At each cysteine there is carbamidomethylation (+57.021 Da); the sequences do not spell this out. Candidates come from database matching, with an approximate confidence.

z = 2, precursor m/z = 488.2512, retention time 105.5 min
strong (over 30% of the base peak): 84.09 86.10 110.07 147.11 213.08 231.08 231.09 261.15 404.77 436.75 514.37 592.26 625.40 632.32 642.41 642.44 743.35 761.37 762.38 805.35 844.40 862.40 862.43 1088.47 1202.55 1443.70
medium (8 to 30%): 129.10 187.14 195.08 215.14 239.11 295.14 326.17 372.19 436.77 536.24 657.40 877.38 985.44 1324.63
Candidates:
1) LTEEIENK (confidence 98%)
Formula: C41H70N10O17; Precursor error: -4.3 ppm; Explained intensity: 27%; Backbone bonds with an ion: 5 of 7
What each peak is: 147.11 -> y1+ | 261.15 -> y2+ | 632.32 -> y5+ | 761.37 -> y6+ | 862.43 -> y7+ | 215.14 -> b2+ | 129.10 -> y1-H2O+ | 372.19 -> y3-H2O+ | 743.35 -> y6-H2O+ | 844.40 -> y7-H2O+ | 326.17 -> b3-H2O+ | 187.14 -> a2+

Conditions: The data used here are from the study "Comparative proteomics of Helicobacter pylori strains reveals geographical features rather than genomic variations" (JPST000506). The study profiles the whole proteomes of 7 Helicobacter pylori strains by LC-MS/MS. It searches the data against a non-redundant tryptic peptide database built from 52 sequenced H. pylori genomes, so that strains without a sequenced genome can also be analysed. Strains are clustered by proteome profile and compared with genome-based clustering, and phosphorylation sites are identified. The sample: organism: Helicobacter pylori. Proteolysis was carried out with trypsin.